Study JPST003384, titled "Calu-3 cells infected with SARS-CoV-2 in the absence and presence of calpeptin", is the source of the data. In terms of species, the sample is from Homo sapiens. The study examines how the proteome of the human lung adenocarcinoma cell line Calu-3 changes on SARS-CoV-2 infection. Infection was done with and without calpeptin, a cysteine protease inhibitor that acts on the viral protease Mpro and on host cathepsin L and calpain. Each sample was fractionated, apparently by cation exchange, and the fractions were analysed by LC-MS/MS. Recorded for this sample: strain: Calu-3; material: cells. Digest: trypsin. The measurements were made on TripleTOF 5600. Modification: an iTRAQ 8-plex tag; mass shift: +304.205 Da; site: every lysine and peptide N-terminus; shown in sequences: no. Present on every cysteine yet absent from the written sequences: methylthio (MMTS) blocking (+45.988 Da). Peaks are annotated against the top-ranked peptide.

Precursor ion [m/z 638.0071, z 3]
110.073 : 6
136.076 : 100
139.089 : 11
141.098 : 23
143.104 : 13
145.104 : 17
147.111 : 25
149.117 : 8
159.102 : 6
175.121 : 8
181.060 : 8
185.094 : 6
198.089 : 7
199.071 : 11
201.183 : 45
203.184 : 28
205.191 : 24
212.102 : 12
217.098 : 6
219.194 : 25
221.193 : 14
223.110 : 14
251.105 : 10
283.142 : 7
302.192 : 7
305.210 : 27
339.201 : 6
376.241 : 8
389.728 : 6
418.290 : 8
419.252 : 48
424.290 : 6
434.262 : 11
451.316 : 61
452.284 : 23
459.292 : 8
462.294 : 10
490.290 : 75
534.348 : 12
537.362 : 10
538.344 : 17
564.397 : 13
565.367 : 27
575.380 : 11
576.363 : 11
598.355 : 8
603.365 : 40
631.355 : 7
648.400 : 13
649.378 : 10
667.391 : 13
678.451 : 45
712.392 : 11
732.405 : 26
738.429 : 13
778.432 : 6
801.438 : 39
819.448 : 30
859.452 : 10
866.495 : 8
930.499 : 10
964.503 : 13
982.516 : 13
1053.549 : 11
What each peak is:
136.08	imm(Y)
305.21	intact tag
419.25	b1
451.32	y1
462.29	a2
490.29	b2
575.38	a3
598.36	y2
603.37	b3
712.39	y3
732.41	b4
801.44	b5-H2O
819.45	b5
859.45	y4
866.50	y5-CH4SO
930.50	y5
964.50	b6-H2O
982.52	b6
1053.55	b7
Shortlist:
1. NALESYAFNM(ox)K (0.99)
Modified residues: oxidation on M10
Molecular formula: C71[13C]14H134N20[15N]2O25S
Calculated mass: 1911.0022 Da
Precursor error: -1.4 ppm
Matched intensity: 47%
Cleavages seen: 10 of 10
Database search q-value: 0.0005
Order not fixed by the main ion series: none